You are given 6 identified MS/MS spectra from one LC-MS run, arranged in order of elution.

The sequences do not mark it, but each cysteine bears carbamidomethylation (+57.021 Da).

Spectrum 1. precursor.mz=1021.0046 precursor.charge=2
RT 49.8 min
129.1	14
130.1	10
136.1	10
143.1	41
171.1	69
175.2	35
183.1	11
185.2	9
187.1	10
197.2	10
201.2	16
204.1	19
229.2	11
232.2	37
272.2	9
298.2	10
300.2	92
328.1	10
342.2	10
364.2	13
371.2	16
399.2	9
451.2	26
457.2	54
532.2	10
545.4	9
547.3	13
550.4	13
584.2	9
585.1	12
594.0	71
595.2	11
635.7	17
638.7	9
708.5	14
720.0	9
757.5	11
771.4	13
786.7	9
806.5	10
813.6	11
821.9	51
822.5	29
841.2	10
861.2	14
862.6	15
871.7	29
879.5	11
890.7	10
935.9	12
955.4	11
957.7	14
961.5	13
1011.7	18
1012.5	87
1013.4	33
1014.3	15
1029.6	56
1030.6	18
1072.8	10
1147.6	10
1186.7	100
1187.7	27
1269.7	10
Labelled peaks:
y2 204.1
y3 364.2
y4 451.2
y5 550.4
y10++ 545.4
y11 1186.7
y11++ 594.0
y15++ 821.9
y17++ 935.9
b2 171.1
b3 300.2
b4 399.2
y1-H2O 129.1
y2-NH3 187.1
a2 143.1
a3 272.2
a4 371.2
y8 or y16-H2O++ 862.6
parent-H2O++ 1012.5
y11 isotope 1187.7
Proposed peptides: {"AVEVPEDDPRAIAQVSCGK": "99%"}

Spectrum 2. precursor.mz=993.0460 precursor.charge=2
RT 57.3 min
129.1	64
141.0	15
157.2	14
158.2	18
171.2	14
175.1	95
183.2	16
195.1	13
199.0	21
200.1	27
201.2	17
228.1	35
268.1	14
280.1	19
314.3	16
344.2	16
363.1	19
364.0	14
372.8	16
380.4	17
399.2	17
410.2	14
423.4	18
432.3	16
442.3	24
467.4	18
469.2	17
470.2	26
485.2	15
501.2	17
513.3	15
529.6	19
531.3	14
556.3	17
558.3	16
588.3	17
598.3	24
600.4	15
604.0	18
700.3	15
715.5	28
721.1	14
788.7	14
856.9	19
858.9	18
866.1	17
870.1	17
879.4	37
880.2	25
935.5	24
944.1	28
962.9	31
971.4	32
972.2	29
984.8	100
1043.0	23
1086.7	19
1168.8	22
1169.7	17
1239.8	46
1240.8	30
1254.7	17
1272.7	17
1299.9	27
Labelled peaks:
y1 175.1
y3 432.3
y5 600.4
y12++ 715.5
y15++ 879.4
b2 228.1
b5 556.3
b11 1272.7
b4-NH3 410.2
b11-H2O 1254.7
a2 200.1
a4 399.2
Proposed peptides: {"VKAQEIMTELEIAPTRR": "90%"}

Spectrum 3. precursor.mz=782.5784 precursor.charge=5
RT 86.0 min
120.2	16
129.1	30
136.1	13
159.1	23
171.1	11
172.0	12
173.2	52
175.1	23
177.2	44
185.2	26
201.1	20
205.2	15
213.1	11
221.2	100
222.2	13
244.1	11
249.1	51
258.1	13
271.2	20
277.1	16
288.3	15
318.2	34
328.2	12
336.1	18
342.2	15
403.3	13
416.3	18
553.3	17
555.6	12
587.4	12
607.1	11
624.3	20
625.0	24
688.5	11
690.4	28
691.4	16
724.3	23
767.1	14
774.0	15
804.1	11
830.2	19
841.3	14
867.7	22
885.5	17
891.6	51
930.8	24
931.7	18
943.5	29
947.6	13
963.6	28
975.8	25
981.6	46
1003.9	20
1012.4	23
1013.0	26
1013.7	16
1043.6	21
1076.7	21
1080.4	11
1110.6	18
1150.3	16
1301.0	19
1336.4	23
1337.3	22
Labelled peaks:
y1 175.1
y2 288.3
y3 416.3
y4 553.3
y4++ 277.1
y5 690.4
y6++ 403.3
y8 963.6
y9 1110.6
y10++ 624.3
y11++ 688.5
y14++ 830.2
y17++ 1012.4
y18++ 1076.7
y19++ 1150.3
y22++ 1301.0
y22+++ 867.7
y23++ 1336.4
y26+++ 981.6
b2 249.1
b3 336.1
y2-NH3 271.2
b3-H2O 318.2
a2 221.2
b18++ or y25+++ 943.5
imm F 120.2
imm Y 136.1
y5 isotope 691.4
Proposed peptides: {"TFSIGFESVNGVAGDEFKYSDIVAQHFGTDHHQIR": "99%"}

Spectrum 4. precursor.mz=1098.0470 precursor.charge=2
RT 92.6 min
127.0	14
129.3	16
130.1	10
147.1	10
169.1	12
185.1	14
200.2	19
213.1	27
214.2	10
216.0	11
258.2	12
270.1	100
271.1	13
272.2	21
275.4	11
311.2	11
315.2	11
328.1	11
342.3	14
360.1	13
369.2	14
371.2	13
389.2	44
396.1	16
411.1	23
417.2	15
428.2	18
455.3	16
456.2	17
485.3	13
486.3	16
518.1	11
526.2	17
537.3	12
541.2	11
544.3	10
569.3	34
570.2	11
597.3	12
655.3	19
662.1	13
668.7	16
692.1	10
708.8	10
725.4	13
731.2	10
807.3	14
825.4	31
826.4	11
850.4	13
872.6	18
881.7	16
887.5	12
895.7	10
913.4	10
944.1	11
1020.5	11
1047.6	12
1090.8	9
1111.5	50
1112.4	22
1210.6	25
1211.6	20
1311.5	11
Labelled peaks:
y1 147.1
y3 411.1
y4 526.2
y5 655.3
y7 825.4
y10 1111.5
y11 1210.6
b3 270.1
b4 417.2
y7-H2O 807.3
a2 127.0
a4 389.2
a5 486.3
a8 731.2
y7 isotope 826.4
y10 isotope 1112.4
y11 isotope 1211.6
Proposed peptides: {"GPDFPTSGLIVGTQGIEDTYK": "99%"}

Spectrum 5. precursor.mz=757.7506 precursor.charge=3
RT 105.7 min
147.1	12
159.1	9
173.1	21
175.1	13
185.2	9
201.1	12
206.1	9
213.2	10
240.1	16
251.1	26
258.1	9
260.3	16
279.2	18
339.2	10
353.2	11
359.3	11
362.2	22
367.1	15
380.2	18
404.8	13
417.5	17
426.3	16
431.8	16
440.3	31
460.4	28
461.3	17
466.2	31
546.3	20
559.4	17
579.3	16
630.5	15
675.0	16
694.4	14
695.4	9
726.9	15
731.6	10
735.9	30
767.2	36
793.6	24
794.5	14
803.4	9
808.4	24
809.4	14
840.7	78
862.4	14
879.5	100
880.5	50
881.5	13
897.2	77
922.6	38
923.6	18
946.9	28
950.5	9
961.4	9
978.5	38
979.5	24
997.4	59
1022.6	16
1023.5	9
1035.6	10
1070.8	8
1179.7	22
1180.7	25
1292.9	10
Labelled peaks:
y1 175.1
y8 1022.6
y11++ 675.0
y12++ 731.6
y13++ 767.2
y14++ 840.7
y15++ 897.2
y16++ 946.9
y17++ 997.4
y18++ 1070.8
b2 279.2
b3 380.2
b3-H2O 362.2
a2 251.1
imm W 159.1
y8 isotope 1023.5
Proposed peptides: {"MFTVLFALGRLPGWIAHWR": "99%"}

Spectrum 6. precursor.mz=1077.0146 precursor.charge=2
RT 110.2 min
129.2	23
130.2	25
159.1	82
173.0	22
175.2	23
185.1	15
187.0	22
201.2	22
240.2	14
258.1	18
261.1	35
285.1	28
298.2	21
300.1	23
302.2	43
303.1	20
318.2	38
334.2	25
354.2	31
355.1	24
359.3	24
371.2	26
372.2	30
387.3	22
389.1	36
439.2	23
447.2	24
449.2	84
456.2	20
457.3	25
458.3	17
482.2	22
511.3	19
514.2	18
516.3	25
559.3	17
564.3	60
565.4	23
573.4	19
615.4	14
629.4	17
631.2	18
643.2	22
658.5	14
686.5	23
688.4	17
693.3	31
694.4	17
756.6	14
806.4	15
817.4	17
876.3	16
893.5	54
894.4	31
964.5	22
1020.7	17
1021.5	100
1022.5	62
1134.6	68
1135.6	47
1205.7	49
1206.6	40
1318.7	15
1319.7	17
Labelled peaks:
y2 261.1
y3 318.2
y4 449.2
y5 564.3
y6 693.3
y7 806.4
y8 893.5
y9 964.5
y10 1021.5
y10++ 511.3
y11 1134.6
y12 1205.7
y13 1318.7
b2 302.2
b3 389.1
b5 559.3
b6 688.4
y1-H2O 129.2
y1-NH3 130.2
b3-H2O 371.2
b7-H2O 817.4
a13 1319.7
y5 isotope 565.4
y6 isotope 694.4
y8 isotope 894.4
y10 isotope 1022.5
y11 isotope 1135.6
y12 isotope 1206.6
Proposed peptides: {"WDSLGEFLALGASLEDMGNK": "99%"}

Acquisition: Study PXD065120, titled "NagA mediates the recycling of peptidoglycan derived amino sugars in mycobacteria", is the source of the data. Source organism: Mycolicibacterium smegmatis. Sample conditions: material: whole cells; medium: Middlebrook 7H9; time: mid-exponential phase (OD600 0.8); genotype: wild type. Proteins were subjected to digestion with trypsin. The instrument was Orbitrap Fusion. The fragment scans are low resolution (about ±0.5 m/z).